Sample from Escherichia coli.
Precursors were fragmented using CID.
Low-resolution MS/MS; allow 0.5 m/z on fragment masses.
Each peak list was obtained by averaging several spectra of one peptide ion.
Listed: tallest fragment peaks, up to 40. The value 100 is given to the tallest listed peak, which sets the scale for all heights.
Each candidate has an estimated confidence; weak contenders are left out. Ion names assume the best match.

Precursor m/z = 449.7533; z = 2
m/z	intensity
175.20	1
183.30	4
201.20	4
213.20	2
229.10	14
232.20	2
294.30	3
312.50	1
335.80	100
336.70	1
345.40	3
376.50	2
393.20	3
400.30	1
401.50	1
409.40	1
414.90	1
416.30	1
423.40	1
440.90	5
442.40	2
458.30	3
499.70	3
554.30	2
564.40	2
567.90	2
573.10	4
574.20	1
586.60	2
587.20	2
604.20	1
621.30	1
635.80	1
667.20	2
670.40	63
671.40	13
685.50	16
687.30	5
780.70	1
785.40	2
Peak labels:
345.40 y3 +IGR
458.30 y4 +L
670.40 y6 +PD
335.80 y6++
393.20 y7++ +D
229.10 b2 +ID
554.30 b5 +PDL
201.20 a2
440.90 parent-H2O++
671.40 y6 isotope
Match: IDPDLIGR (prob. 99%)
PTMs: none
Formula: C39H67N11O13
Matched intensity: 74%
Bond coverage: 4 of 7
Order not shown by the fragments: P3-D4, I6-R8